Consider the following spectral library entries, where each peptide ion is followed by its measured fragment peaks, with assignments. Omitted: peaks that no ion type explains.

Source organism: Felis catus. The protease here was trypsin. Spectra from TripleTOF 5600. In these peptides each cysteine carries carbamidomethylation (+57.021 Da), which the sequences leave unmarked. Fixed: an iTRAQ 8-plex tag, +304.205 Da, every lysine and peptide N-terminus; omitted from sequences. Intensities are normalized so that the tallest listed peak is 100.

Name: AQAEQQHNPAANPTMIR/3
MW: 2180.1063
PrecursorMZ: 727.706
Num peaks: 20
110.07 56 imm(H)
175.11 15 y1
305.21 11 cleaved tag
329.15 11 int QAE
354.18 24 int NPAA
376.25 30 b1
504.30 26 b2
549.28 11 b7²⁺
575.34 30 b3
600.33 14 y5-NH3
617.34 49 y5
704.38 30 b4
802.41 19 y7
832.44 59 b5
942.50 16 b6-H2O
953.50 11 y9-NH3
960.51 37 b6
970.52 100 y9
1084.55 43 y10
1211.62 43 b8
Match probability: 99%

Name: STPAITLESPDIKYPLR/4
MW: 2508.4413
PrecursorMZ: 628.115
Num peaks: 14
136.08 35 imm(Y)
175.12 100 y1
368.23 18 y3-NH3
385.26 29 y3
392.24 23 b1
475.28 25 b2-H2O
493.30 14 b2
531.28 14 y4-NH3
661.37 90 b4
696.92 23 y9²⁺
857.50 14 b6-H2O
875.51 13 b6
1305.80 20 y8
1503.86 18 y10-H2O
Match probability: 99%

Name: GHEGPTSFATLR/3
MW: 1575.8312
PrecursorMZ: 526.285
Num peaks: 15
110.07 73 imm(H)
175.12 38 y1
284.12 12 int EGP
288.20 17 y2
305.21 18 cleaved tag
362.23 100 b1
460.28 13 y4
471.30 13 a2
499.29 17 b2
607.36 11 y5
628.33 13 b3
685.36 11 b4
694.40 18 y6
795.42 21 y7
949.49 22 y9
Match probability: 99%